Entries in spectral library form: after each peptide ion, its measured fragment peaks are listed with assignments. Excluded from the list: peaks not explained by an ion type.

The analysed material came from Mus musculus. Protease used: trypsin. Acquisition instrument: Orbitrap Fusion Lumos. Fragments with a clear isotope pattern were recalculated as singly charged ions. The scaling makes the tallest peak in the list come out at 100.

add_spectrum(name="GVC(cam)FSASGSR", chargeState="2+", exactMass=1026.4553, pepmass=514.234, peaks=[(129.1022, 59, "a2"), (133.0431, 26, "Imm-C(cam)"), (317.1278, 16, "b3"), (406.2020, 11, "y4"), (427.1824, 23, "y8-H2O^2"), (436.1895, 88, "y8^2"), (477.2417, 16, "y5"), (564.2742, 77, "y6"), (711.3426, 100, "y7"), (871.3704, 96, "y8")])
ID confidence: 99%